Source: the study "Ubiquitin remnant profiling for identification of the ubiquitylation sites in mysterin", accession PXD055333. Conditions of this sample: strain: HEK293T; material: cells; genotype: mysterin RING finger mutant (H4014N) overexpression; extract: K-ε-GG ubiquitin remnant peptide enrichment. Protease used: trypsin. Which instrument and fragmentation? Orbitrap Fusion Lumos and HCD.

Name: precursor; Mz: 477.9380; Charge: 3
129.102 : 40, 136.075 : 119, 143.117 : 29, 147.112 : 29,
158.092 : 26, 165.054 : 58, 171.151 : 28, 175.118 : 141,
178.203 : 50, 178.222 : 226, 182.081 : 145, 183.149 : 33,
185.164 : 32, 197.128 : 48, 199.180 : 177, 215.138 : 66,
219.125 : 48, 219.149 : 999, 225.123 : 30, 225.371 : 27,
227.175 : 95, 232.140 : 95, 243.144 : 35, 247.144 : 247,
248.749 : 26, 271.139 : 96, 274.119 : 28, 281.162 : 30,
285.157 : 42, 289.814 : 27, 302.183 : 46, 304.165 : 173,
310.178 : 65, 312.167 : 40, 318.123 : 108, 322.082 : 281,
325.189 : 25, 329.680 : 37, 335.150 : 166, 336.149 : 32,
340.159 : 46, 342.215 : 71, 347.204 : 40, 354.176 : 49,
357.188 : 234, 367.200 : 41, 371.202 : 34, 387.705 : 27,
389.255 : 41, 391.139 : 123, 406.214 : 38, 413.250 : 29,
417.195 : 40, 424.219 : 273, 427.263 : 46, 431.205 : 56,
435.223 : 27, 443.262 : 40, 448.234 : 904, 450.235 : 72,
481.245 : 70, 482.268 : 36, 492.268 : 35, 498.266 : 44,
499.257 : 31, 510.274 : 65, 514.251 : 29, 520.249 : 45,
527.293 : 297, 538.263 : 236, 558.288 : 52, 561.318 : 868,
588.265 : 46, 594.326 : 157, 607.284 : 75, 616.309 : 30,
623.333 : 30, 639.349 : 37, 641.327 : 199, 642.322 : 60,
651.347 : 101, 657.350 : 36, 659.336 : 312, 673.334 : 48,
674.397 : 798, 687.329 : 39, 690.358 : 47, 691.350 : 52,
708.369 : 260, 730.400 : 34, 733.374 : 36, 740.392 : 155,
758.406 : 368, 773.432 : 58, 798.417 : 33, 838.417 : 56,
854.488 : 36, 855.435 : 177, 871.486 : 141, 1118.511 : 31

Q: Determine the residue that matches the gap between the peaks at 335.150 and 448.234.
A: Measured gap 113.084 versus residue mass 113.084: a match to leucine or isoleucine (L/I).

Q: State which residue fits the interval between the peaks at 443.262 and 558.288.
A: The gap comes to 115.026. The residue that fits is aspartate (D), residue mass 115.027.

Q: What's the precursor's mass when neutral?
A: The calculation (m/z − 1.00728) × 3 returns 1430.792 Da.

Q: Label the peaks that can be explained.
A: y(3) at 448.234 | y(4) at 561.318 | y(5) at 674.397 | b(6) at 758.406 | b(5) at 659.336 | b(5)-18 at 641.327 | internal-LI-28 at 199.180 | y(2) at 335.150 | b(6)-18 at 740.392 | y(1) at 175.118 | b(7) at 871.486 | y(2)-17 at 318.123 | b(4)-17^2 at 271.139 | internal-LI at 227.175 | b(2) at 342.215 | y(3)-17 at 431.205 | b(4) at 558.288 | internal-TDTV at 417.195 | b(3) at 443.262 | y(4)^2 at 281.162 | y(1)-17 at 158.092 | b(2)-17 at 325.189

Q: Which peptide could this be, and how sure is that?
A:
#1 VK[GG]TDTVLILC[Carbamidomethyl]R: 98%

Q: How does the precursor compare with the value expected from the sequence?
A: We calculate m/z 477.9378, so the error is +0.4 ppm.

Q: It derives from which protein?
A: Calcyclin-binding protein (CACYBP, Q9HB71), residues 145 to 155.

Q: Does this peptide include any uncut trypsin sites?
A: No site was missed.